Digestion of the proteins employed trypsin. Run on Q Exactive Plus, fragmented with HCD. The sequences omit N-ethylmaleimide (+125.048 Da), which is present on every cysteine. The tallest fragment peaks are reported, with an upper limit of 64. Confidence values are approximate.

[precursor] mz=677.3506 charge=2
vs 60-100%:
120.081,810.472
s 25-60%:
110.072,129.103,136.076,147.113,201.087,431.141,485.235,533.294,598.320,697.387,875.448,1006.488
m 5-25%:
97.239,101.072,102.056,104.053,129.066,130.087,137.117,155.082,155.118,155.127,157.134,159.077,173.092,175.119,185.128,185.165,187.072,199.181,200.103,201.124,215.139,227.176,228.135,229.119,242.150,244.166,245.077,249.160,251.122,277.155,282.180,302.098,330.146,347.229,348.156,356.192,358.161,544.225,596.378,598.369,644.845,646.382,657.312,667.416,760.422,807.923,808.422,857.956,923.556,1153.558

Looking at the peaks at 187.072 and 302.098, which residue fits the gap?
Spacing 115.026 -> aspartate (D), residue mass 115.027.

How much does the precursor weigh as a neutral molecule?
The neutral mass is 1352.687 Da, from (m/z − 1.00728) × 2.

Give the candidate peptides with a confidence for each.
DADEILVLENGR[Label:13C(6)15N(4)]
ID confidence: confident, 99%

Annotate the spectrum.
- 102.056: E immonium
- 159.077: a2
- 185.128: y1
- 187.072: b2
- 242.150: y2
- 302.098: b3
- 356.192: y3
- 358.161: int DEI
- 431.141: b4
- 485.235: y4
- 544.225: b5
- 598.320: y5
- 657.312: b6
- 697.387: y6
- 810.472: y7
- 923.556: y8